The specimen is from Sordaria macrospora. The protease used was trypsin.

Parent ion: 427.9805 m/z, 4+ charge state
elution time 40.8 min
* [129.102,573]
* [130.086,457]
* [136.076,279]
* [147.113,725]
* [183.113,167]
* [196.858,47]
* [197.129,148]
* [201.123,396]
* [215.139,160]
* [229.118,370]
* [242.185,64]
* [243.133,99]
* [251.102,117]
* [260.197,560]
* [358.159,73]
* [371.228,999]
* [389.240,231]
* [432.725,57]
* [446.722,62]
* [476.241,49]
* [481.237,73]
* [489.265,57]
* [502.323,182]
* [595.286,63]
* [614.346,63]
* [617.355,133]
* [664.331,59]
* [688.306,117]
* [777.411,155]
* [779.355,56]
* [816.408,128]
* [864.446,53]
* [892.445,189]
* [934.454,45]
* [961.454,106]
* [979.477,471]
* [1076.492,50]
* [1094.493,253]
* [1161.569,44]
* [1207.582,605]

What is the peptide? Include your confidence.
LDYKKEDLSDLEIK [secure, 99%]

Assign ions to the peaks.
- y1-H2O, 129.102
- y1-NH3, 130.086
- Imm-Y, 136.076
- y1, 147.113
- a2, 201.123
- internal LE-CO, 215.139
- b2, 229.118
- y2-H2O, 242.185
- internal LE, 243.133
- y2, 260.197
- internal EDL, 358.159
- y3-H2O, 371.228
- y3, 389.240
- b7++, 446.722
- y4, 502.323
- b10-H2O++, 595.286
- y5, 617.355
- b6, 777.411
- a7, 864.446
- b7, 892.445
- b10, 1207.582

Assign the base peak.
The ion y3-H2O accounts for m/z 371.228: the last 3 residues (EIK), charge 1+ after loss of water.